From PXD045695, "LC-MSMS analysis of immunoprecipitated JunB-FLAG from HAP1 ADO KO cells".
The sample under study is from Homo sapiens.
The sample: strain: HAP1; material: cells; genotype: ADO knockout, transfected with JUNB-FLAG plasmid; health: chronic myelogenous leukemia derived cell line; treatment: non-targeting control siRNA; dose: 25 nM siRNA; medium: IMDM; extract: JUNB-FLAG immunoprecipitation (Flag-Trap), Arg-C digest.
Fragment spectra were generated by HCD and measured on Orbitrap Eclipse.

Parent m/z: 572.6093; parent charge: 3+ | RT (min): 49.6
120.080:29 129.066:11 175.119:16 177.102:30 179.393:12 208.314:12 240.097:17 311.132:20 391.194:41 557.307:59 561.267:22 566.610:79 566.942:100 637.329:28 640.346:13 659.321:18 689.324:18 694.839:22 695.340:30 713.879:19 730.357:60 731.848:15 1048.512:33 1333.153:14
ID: QQAAFRDFDFVSER, probability 90%
Theoretical neutral mass: 1714.8063 Da; Precursor neutral mass: 1714.806 Da
Explained peaks:
120.080  immonium F
175.119  y1+
240.097  b2-NH3+
311.132  b3-NH3+
391.194  y3+
566.610  precursor-H2O+++
566.942  precursor-NH3+++
637.329  y5+
659.321  y10++
694.839  y11++
695.340  y11++ M+1
730.357  y12++